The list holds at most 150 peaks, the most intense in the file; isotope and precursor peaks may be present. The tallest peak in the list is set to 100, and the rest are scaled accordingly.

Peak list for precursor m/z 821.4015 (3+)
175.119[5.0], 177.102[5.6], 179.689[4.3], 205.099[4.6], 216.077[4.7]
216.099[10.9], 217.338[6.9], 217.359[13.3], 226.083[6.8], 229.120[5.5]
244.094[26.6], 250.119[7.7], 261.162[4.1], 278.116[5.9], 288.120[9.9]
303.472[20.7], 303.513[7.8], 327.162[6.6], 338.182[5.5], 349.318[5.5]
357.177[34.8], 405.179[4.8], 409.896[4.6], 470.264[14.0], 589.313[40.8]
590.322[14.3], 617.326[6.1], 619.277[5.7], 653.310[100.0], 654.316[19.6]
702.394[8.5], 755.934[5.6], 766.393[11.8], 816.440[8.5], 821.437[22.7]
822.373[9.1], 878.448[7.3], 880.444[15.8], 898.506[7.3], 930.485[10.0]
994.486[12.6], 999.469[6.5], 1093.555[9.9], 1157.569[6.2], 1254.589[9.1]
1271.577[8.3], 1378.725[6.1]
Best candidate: NELLFQEFGINYNNLPAM(ox)YR
Confidence: 99%
Mods: oxidation on M18
Elemental formula: C112H164N28O33S
Calculated monoisotopic mass: 2461.1736 Da
Precursor error: +3.7 ppm
Intensity explained: 69%
Cleavages seen: 11 of 19
Order not fixed by the main ion series: N1-E2, Q6-I10, N11-Y12, P16-M18
Assignments: 175.119 = y_1+ | 177.102 = FG-CO internal | 205.099 = FG internal | 216.099 = a_2+ | 226.083 = b_2-H2O+ | 244.094 = b_2+ | 250.119 = NY-CO internal | 261.162 = LF internal | 278.116 = NY internal | 327.162 = y_5++ | 338.182 = y_2+ | 357.177 = b_3+ | 405.179 = FQE internal | 470.264 = b_4+ | 589.313 = y_5-CH4SO+ | 590.322 = y_5-CH4SO+ M+1 | 617.326 = b_5+ | 653.310 = y_5+ | 654.316 = y_5+ M+1 | 702.394 = y_6-CH4SO+ | 766.393 = y_6+ | 816.440 = y_7-CH4SO+ | 880.444 = y_7+ | 930.485 = y_8-CH4SO+ | 994.486 = y_8+ | 1271.577 = y_10+

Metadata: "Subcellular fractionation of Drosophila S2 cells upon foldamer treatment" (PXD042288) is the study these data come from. The sample was taken from Drosophila melanogaster. The peptides come from proteins digested with trypsin. Fragmentation was carried out by HCD, with Q Exactive HF as the instrument.